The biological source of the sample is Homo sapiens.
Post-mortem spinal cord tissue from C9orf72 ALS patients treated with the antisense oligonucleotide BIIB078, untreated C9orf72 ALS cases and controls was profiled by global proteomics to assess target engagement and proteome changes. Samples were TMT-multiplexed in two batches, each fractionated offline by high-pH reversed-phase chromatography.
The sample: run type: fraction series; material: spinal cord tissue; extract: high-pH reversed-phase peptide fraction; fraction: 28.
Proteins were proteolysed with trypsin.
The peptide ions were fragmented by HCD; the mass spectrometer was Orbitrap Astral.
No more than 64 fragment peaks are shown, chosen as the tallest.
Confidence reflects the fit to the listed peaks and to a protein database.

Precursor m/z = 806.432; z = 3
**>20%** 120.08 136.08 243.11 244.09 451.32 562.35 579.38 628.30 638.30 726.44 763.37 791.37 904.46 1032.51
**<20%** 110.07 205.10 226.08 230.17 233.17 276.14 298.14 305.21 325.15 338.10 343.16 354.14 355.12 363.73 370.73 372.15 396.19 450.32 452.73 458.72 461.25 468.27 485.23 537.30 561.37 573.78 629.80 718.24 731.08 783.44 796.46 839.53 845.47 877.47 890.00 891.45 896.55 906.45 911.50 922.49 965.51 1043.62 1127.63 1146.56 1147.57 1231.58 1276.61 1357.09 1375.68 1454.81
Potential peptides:
  (tmtpro)-YC(cam)YLQNEVFGLFQK(tmtpro) | 99%
Modified residues: a TMTpro tag on the N-terminus, carbamidomethylation on C2 and a TMTpro tag on K14
Bond coverage: 12 of 13
From protein: Desmoplakin (DSP, P15924)
Residues: 739-752
Measured neutral mass: 2416.274 Da
Residues the ladder does not order: E7-V8
Labelled peaks: {"imm F": 120.08, "imm Y": 136.08, "internal-FG": 205.10, "internal-NE-H2O": 226.08, "internal-QN": 243.11, "internal-NE": 244.09, "internal-FQ": 276.14, "intact tag": 305.21, "internal-NEV-H2O": 325.15, "internal-NEV": 343.16, "internal-QNE-H2O": 354.14, "y3++": 363.73, "internal-QNE": 372.15, "y1": 451.32, "b1": 468.27, "internal-LQNE": 485.23, "y2-H2O": 561.37, "y2-NH3": 562.35, "y2": 579.38, "b2": 628.30, "y3": 726.44, "a3": 763.37, "b3": 791.37, "y4": 839.53, "y5": 896.55, "b4": 904.46, "b5": 1032.51, "y6": 1043.62, "b6": 1146.56, "b6 13C": 1147.57}